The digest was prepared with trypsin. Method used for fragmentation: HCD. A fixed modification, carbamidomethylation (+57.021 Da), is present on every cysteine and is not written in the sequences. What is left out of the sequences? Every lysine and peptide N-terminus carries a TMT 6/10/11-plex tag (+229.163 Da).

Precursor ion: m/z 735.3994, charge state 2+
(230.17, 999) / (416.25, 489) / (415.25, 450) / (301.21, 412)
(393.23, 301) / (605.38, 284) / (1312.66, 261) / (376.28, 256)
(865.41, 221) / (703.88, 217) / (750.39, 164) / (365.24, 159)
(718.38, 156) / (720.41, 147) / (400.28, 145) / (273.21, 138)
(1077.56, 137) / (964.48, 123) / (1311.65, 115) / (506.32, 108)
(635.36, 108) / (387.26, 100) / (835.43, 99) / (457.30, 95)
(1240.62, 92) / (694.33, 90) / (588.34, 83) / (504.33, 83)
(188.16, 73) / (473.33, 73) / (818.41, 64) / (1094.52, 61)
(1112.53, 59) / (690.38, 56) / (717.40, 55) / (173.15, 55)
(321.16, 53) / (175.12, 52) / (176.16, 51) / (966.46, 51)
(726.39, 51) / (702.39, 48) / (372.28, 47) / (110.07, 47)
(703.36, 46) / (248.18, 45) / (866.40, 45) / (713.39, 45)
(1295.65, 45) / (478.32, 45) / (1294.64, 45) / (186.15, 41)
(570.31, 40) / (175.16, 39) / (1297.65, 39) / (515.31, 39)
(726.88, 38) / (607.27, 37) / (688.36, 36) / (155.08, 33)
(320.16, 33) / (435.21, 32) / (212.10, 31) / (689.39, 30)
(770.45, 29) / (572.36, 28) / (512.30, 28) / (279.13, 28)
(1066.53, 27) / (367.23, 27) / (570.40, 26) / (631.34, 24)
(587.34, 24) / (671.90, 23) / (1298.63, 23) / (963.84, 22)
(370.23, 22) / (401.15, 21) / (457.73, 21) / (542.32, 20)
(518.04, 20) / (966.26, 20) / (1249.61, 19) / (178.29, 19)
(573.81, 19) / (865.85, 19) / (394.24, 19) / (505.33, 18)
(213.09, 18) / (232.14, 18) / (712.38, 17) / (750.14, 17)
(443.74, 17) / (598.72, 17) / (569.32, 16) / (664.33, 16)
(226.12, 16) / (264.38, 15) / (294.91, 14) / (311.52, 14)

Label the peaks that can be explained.
230.17 (cleaved tag) | 365.24 (a1+) | 376.28 (y1+) | 393.23 (b1+) | 478.32 (a2+) | 504.33 (y2+) | 506.32 (b2+) | 605.38 (y3+) | 635.36 (b3+) | 702.39 (y4-H2O+) | 720.41 (y4+) | 726.39 (precursor-H2O++) | 726.88 (precursor-NH3++) | 750.39 (b4+) | 818.41 (y5-NH3+) | 835.43 (y5+) | 865.41 (b5+) | 964.48 (y6+) | 966.46 (b6+) | 1066.53 (a7+) | 1077.56 (y7+) | 1094.52 (b7+)

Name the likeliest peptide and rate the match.
YIEDDTQK (0.99)

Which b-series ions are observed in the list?
b1, b2, b3, b4, b5, b6 and b7.

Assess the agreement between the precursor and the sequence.
Calculated m/z 735.3980 implies an error of +1.9 ppm.